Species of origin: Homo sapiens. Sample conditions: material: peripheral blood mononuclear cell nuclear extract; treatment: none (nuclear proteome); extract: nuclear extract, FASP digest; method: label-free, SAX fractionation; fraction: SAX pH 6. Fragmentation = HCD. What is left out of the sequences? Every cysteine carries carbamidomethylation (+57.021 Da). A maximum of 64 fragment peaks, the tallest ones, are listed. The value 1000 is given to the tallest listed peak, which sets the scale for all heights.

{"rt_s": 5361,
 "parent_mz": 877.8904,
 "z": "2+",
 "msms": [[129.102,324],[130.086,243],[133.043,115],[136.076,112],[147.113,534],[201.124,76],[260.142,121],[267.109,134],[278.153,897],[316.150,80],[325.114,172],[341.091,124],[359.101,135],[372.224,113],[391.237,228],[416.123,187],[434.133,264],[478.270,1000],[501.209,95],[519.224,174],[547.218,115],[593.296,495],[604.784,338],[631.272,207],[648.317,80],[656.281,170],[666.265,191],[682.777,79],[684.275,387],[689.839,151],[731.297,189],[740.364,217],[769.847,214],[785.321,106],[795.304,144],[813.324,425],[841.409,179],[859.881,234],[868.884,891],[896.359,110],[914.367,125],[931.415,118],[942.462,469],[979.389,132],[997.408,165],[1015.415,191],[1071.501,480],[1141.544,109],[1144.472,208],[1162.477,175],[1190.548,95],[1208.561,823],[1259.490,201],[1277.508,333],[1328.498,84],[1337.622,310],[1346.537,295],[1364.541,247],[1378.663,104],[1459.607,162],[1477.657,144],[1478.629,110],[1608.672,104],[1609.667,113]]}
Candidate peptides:
  ESCGIHETTFN(deam)SIMK (prob. 0.99)
Modified residues: deamidation on N11; Monoisotopic mass: 1753.7651 Da; Explained intensity: 85%; Neutral mass: 1753.766 Da
Peak assignments:
129.10,y1-H2O
130.09,y1-NH3
133.04,imm C(cam)
147.11,y1
201.12,internal SI
260.14,y2-H2O
267.11,internal HE
278.15,y2
316.15,internal N(deam)SI
359.10,b3-H2O
391.24,y3
416.12,b4-H2O
434.13,b4
478.27,y4
519.22,a5
547.22,b5
593.30,y5
604.78,y10(2+)
656.28,a6
666.27,b6-H2O
682.78,b12(2+)
684.28,b6
689.84,y12(2+)
740.36,y6
769.85,y13(2+)
785.32,a7
795.30,b7-H2O
813.32,b7
841.41,y7
868.88,precursor-H2O(2+)
896.36,b8-H2O
914.37,b8
942.46,y8
997.41,b9-H2O
1015.42,b9
1071.50,y9
1144.47,b10-H2O
1162.48,b10
1190.55,y10-H2O
1208.56,y10
1259.49,b11-H2O
1277.51,b11
1346.54,b12-H2O
1364.54,b12
1378.66,y12
1459.61,b13-H2O
1608.67,b14
1609.67,b14 isotope